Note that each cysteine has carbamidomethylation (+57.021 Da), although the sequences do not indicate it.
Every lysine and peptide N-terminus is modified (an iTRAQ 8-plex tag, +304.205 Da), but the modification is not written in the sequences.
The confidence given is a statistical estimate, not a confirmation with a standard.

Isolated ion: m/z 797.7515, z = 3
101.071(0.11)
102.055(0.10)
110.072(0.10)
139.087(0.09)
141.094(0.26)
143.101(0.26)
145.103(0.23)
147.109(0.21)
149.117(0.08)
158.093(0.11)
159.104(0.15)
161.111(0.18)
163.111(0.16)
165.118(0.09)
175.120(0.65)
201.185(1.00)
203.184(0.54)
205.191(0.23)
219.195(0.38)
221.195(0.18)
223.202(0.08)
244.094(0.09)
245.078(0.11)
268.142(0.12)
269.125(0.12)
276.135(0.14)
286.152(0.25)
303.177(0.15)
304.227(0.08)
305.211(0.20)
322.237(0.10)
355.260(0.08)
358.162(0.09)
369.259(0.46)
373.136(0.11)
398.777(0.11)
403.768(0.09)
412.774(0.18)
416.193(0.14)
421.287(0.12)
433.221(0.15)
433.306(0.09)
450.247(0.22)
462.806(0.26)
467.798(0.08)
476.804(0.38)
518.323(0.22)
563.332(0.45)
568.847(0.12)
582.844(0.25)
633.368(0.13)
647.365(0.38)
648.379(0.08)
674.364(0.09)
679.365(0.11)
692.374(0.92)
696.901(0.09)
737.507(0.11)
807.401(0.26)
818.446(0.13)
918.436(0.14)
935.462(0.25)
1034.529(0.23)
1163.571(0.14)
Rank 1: KSQM(ox)EEVQDELFQR
Estimated probability: 99%
Molecular formula: C88[13C]14H167N27[15N]2O34S | Calculated monoisotopic mass: 2390.2361 Da | Precursor mass error: -1.4 ppm | Matched intensity: 48% | Backbone bonds with an ion: 12 of 13 | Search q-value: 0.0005 | Order not shown by the fragments: M4-E5
Fragment matches: 101.071 (imm Q), 102.055 (imm E), 158.093 (y(1)-NH3), 175.120 (y(1)), 244.094 (QD internal), 245.078 (DE internal), 276.135 (FQ internal), 286.152 (y(2)-NH3), 303.177 (y(2)), 305.211 (whole tag), 358.162 (EEV internal), 369.259 (b(1)^2), 373.136 (QDE internal), 403.768 (b(2)-H2O^2), 412.774 (b(2)^2), 433.221 (y(3)-NH3), 450.247 (y(3)), 467.798 (b(3)-H2O^2), 476.804 (b(3)^2), 563.332 (y(4)), 674.364 (y(5)-H2O), 679.365 (b(6)^2), 692.374 (y(5)), 737.507 (b(1)), 807.401 (y(6)), 918.436 (y(7)-NH3), 935.462 (y(7)), 1034.529 (y(8)), 1163.571 (y(9))

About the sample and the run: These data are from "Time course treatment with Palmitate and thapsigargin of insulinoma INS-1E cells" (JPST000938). Taxon: Rattus rattus. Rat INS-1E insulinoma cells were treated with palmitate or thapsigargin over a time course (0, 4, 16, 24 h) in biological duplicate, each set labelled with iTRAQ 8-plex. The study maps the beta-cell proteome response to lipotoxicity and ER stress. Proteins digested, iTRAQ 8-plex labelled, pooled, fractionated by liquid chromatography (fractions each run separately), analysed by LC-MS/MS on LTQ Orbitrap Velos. Experimental condition: material: INS-1E insulinoma cells; strain: INS-1E. Digestion: trypsin. Mass spectrometer: LTQ Orbitrap Velos. Fragmentation method: HCD.